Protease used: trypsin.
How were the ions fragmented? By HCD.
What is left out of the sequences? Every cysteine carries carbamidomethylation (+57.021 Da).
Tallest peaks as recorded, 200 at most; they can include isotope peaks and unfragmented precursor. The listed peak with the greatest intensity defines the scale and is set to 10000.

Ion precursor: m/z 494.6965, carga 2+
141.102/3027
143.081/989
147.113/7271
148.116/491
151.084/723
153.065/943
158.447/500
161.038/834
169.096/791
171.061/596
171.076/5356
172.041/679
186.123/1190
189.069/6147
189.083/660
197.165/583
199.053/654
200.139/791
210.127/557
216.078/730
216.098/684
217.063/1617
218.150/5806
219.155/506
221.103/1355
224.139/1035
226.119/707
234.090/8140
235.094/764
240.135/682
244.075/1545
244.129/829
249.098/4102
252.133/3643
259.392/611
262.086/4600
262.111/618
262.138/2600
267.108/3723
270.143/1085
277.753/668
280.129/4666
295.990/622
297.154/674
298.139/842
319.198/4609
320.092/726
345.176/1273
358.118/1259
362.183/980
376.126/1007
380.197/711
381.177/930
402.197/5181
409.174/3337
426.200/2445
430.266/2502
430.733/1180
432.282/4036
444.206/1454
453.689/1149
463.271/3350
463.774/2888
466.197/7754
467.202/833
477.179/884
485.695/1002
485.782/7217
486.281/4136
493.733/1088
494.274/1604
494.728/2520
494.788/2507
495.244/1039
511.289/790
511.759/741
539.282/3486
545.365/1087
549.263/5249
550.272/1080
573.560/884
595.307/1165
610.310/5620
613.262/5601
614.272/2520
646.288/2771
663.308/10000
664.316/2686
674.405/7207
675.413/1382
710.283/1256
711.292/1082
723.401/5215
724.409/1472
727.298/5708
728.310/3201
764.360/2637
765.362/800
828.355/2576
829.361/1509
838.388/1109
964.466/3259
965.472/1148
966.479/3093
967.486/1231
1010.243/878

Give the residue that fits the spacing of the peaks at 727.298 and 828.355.
Spacing 101.057 -> threonine (T), residue mass 101.048.

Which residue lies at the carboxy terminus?
It is lysine (K).

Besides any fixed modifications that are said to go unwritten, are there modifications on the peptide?
Yes (oxidation on M6).

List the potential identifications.
CTNFGM(+15.99)DK (0.99)

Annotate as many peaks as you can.
147.113 -> y1, 148.116 -> y1 M+1, 234.090 -> a2, 235.094 -> a2 M+1, 244.075 -> b2-H2O, 244.129 -> y2-H2O, 262.086 -> b2, 262.138 -> y2, 320.092 -> int(GM(+15.99)D), 345.176 -> y3-CH4SO, 358.118 -> b3-H2O, 376.126 -> b3, 402.197 -> y4-CH4SO, 409.174 -> y3, 466.197 -> y4, 467.202 -> y4 M+1, 485.695 -> precursor-H2O(2+), 549.263 -> y5-CH4SO, 550.272 -> y5-CH4SO M+1, 613.262 -> y5, 663.308 -> y6-CH4SO, 664.316 -> y6-CH4SO M+1, 710.283 -> y6-NH3, 711.292 -> y6-NH3 M+1, 727.298 -> y6, 764.360 -> y7-CH4SO, 765.362 -> y7-CH4SO M+1, 828.355 -> y7, 829.361 -> y7 M+1